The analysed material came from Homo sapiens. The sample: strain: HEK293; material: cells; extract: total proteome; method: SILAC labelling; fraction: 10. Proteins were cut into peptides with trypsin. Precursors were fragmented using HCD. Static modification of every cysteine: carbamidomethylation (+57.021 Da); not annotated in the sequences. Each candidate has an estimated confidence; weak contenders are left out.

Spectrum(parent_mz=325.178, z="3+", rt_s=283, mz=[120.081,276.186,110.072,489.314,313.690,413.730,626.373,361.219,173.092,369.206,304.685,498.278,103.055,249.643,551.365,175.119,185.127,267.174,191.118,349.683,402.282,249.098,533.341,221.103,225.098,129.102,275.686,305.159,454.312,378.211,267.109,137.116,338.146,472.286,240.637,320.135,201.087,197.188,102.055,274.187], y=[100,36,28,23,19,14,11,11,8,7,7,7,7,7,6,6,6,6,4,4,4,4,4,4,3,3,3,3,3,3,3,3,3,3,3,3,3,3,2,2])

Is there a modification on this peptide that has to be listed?
Negative.

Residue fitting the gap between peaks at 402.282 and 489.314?
With a residue mass of 87.032, serine (S) matches the gap of 87.032.

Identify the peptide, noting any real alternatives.
FAEHSVRK
Probability: 0.99

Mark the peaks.
y3 at 402.282, y4 at 489.314, y5 at 626.373, y5++ at 313.690, y6++ at 378.211, y7++ at 413.730, y1-H2O at 129.102, y4-NH3 at 472.286, y5-H2O++ at 304.685, y6-H2O++ at 369.206, a2 at 191.118, AE-CO internal at 173.092, AE internal at 201.087, HS internal at 225.098, EH-H2O internal at 249.098, EH internal at 267.109, AEH-H2O internal at 320.135, AEH internal at 338.146, E immonium at 102.055, H immonium at 110.072, F immonium at 120.081

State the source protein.
Evolutionarily conserved signaling intermediate in Toll pathway, mitochondrial (ECSIT, Q9BQ95), residues 96 to 103.

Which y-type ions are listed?
y3, y4, y5, y6 and y7.

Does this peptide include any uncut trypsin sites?
It contains 1, located after R7.

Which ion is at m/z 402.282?
m/z 402.282 is due to y3, that is, the last 3 residues (VRK), charge 1+.